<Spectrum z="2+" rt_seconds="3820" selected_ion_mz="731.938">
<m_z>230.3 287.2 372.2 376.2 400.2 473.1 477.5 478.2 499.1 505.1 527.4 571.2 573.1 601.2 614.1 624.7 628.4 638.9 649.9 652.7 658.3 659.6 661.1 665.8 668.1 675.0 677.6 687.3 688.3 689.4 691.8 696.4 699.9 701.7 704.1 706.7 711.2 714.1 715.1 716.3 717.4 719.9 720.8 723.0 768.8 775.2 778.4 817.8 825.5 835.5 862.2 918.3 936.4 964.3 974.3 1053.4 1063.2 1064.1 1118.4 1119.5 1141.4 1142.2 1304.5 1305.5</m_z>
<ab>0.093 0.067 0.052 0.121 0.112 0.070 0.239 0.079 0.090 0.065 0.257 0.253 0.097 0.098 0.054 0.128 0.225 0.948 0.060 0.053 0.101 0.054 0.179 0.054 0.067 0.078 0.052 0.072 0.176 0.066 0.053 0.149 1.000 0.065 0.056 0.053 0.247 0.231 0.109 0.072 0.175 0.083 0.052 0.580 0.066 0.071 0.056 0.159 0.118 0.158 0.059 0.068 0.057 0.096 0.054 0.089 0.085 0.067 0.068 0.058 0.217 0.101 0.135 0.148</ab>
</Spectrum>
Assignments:
| m/z | ion |
|---|---|
| 287.2 | b1 |
| 372.2 | a2 |
| 400.2 | b2 |
| 499.1 | b3 |
| 527.4 | y3-NH3 |
| 601.2 | y4 |
| 628.4 | b4 |
| 638.9 | b8^2+ |
| 688.3 | y5 |
| 689.4 | y5 M+1 |
| 723.0 | prec-H2O^2+ |
| 835.5 | y6 |
| 964.3 | y7 |
Candidates: {"(tmt)-GIVEFSGK(tmt)PA": "99%"}
PTMs: a TMT 6/10/11-plex tag on the N-terminus and a TMT 6/10/11-plex tag on K8
Theoretical neutral mass: 1461.8597 Da
Explained intensity: 33%
Cleavages seen: 7 of 9
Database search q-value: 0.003
Source protein: Non-POU domain-containing octamer-binding protein (NONO, Q15233)
Protein positions: 191-200
Observed mass: 1461.861 Da

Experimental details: Derived from Homo sapiens. The sample was digested using trypsin. Peptides were fragmented with CID and the spectra were recorded on Orbitrap Fusion Lumos. Expect fragment mass errors of up to 0.5 m/z.